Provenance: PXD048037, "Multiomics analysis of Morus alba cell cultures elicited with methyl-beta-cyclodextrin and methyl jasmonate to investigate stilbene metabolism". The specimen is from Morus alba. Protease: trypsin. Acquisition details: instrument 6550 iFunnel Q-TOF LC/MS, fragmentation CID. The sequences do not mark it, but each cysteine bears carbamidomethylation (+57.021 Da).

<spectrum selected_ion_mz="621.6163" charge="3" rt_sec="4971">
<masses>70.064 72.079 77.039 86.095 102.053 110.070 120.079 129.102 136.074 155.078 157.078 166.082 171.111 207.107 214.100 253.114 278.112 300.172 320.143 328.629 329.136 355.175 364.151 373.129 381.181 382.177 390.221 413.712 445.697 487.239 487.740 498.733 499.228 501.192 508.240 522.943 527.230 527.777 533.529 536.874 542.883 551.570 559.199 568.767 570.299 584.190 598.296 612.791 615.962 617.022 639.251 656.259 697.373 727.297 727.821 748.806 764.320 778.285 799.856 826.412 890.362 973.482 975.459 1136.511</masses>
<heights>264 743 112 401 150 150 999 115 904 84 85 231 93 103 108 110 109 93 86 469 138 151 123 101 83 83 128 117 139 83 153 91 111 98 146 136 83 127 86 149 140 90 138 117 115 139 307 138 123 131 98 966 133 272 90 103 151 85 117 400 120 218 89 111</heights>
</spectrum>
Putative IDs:
1) HDFVVVEFYAPWCGH | almost certain, 99%
Mods: only the fixed ones
Calculated mass: 1861.8246 Da
Intensity explained: 60%
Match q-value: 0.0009
Measured neutral mass: 1861.827 Da
Cleavage: one end was not made by the enzyme
Ion assignments:
- immonium F, 120.079
- y5, 656.259
- immonium Y, 136.074
- immonium V, 72.079
- y5^2+, 328.629
- b7, 826.412
- b5, 598.296
- y6, 727.297
- immonium P, 70.064
- b8, 973.482
- internal APW, 355.175
- immonium E, 102.053
- immonium H, 110.070
- y4, 559.199
- b6, 697.373
- y6^2+, 364.151
- y7, 890.362
- b7^2+, 413.712
- b9^2+, 568.767
- a5, 570.299
- b4, 499.228
- y3, 373.129
- internal PWCG, 501.192
- b8^2+, 487.239
- internal FYA, 382.177